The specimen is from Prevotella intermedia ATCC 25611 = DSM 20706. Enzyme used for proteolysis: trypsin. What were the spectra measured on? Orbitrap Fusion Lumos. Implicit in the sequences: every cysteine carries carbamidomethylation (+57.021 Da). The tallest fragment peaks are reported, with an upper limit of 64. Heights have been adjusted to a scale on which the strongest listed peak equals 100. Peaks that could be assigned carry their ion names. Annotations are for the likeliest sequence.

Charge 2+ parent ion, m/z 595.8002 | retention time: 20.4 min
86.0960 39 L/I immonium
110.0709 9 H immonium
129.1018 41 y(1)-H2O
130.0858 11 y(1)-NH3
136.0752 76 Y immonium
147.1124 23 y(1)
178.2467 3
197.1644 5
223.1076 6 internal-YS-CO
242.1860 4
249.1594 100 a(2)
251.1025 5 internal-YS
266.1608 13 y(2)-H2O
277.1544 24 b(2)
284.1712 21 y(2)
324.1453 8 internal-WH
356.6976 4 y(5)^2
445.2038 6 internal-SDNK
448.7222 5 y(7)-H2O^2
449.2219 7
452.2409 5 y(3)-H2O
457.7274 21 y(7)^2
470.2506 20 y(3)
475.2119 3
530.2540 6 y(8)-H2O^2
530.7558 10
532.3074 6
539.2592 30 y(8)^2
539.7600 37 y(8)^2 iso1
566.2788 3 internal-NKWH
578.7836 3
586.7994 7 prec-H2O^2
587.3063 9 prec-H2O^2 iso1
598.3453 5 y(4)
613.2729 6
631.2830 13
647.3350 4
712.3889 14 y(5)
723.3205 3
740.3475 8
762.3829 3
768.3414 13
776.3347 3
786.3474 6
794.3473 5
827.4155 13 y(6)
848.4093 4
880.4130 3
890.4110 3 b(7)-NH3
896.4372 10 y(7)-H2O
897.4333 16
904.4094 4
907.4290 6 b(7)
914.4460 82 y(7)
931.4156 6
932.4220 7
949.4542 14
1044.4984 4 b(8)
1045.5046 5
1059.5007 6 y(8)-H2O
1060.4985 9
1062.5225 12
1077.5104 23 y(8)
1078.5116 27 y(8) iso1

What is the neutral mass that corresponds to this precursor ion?
By the relation M = (m/z − 1.00728) × 2, M is 1189.586 Da.

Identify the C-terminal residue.
K, lysine.

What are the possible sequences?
{"IYSDNKWHK": "confident"}

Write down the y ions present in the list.
y1, y2, y3, y4, y5, y6, y7 and y8.